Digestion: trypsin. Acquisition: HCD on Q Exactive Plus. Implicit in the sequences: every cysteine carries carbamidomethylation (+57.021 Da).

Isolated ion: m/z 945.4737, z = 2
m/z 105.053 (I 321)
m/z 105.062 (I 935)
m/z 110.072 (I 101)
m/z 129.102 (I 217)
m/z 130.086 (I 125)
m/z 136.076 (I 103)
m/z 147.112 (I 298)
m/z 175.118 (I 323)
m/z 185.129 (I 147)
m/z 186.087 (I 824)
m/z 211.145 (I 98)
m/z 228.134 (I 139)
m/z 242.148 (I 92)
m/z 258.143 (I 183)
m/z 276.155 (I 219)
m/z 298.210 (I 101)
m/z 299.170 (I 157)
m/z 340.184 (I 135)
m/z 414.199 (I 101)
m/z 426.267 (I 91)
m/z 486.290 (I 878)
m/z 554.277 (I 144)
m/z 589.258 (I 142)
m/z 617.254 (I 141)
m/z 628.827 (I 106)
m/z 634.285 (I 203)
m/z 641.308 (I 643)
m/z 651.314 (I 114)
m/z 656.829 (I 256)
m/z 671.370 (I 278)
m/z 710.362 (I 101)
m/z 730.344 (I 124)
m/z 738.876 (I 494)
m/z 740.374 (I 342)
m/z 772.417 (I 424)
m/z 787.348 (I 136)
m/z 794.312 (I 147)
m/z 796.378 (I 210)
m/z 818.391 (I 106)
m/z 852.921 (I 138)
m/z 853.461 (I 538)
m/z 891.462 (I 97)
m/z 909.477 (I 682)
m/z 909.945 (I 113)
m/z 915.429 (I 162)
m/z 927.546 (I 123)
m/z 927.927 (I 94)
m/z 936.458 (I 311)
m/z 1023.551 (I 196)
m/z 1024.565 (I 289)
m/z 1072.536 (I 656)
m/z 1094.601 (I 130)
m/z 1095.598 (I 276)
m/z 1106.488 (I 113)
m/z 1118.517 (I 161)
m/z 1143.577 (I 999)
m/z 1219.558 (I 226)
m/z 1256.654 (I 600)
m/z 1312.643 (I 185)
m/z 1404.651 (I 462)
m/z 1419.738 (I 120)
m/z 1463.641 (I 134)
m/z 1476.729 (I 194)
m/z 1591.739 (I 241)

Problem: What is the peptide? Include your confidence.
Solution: ANLN(deam)GYLAYHTGQPLEK, probability 0.99

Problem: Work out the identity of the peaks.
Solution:
  147.112 y1+
  276.155 y2+
  486.290 y4+
  671.370 y6+
  772.417 y7+
  909.477 y8+
  1072.536 y9+
  1143.577 y10+
  1256.654 y11+
  628.827 y11++
  1419.738 y12+
  710.362 y12++
  1476.729 y13+
  738.876 y13++
  796.378 y14++
  852.921 y15++
  909.945 y16++
  186.087 b2+
  299.170 b3+
  414.199 b4+
  634.285 b6+
  818.391 b8+
  1118.517 b10+
  1219.558 b11+
  1404.651 b13+
  129.102 y1-H2O+
  130.086 y1-NH3+
  258.143 y2-H2O+
  891.462 y8-H2O+
  617.254 b6-NH3+
  730.344 b7-NH3+
  936.458 p-H2O++
  185.129 internal LA
  211.145 internal PL
  228.134 internal NL
  340.184 internal PLE
  110.072 immonium H
  136.076 immonium Y

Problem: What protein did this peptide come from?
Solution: ATP-dependent Clp protease proteolytic subunit (AXG93_1603s1010, A0A176VUW5), residues 241 to 257.

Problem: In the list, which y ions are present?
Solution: y1, y2, y4, y6, y7, y8, y9, y10, y11, y12, y13, y14, y15 and y16.